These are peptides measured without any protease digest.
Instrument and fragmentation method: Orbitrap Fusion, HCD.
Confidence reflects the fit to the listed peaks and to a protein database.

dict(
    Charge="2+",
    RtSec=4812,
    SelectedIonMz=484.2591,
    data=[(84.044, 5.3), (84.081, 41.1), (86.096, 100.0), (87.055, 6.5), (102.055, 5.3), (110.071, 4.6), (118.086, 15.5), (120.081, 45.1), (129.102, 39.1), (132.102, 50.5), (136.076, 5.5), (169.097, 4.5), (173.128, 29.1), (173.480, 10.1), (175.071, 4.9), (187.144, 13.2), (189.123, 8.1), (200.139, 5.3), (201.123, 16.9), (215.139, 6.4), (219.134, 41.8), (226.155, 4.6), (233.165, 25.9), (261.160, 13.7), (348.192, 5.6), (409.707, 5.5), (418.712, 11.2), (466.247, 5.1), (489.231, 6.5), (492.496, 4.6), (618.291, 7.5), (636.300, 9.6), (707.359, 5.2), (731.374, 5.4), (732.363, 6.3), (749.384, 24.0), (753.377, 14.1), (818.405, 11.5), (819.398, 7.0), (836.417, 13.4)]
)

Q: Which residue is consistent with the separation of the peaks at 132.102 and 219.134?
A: A difference of 87.032 is observed; it matches serine (S), residue mass 87.032.

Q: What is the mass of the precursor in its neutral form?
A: Using (m/z − 1.00728) × 2, the mass is 966.504 Da.

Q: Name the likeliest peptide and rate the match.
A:
* FLSSSNLSL (0.98)

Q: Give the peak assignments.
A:
L/I immonium 86.096
N immonium 87.055
F immonium 120.081
y1 132.102
int(SS) 175.071
y2-H2O 201.123
y2 219.134
a2 233.165
b2 261.160
b3 348.192
b6-H2O 618.291
b6 636.300
y7 707.359
b7-H2O 731.374
b7-NH3 732.363
b7 749.384
b8-H2O 818.405
b8 836.417

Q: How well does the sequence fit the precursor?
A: Taking 484.2584 as the calculated m/z, the error equals +1.5 ppm.

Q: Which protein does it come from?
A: Proteasome maturation protein (POMP, Q9Y244), residues 94 to 102.

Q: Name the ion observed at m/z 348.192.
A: That peak, m/z 348.192, is b3: the first 3 residues (FLS), charge 1+.